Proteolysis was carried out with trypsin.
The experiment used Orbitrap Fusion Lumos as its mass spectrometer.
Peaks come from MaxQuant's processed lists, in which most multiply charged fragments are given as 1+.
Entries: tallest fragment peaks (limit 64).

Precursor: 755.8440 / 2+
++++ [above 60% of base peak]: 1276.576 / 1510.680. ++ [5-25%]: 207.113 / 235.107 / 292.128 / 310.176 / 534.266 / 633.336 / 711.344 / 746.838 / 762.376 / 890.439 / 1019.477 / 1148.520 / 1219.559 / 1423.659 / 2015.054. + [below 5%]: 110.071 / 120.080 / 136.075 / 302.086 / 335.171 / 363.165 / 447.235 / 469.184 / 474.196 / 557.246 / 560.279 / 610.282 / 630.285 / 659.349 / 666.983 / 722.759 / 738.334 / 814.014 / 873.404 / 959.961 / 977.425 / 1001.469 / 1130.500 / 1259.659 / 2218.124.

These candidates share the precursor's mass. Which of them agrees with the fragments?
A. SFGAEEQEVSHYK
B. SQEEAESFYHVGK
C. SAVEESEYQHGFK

Answer: A, SFGAEEQEVSHYK.

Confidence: high
Peak assignments: 110.07 (imm H) | 120.08 (imm F) | 136.08 (imm Y) | 207.11 (a2) | 235.11 (b2) | 292.13 (b3) | 310.18 (y2) | 335.17 (a4) | 363.17 (b4) | 447.24 (y3) | 474.20 (b5-H2O) | 534.27 (y4) | 610.28 (y10 2+) | 630.29 (y11-NH3 2+) | 633.34 (y5) | 746.84 (prec-H2O 2+) | 762.38 (y6) | 873.40 (y7-NH3) | 890.44 (y7) | 977.43 (b9) | 1001.47 (y8-H2O) | 1019.48 (y8) | 1130.50 (y9-H2O) | 1148.52 (y9) | 1219.56 (y10) | 1276.58 (y11) | 1423.66 (y12) | 1510.68 (prec)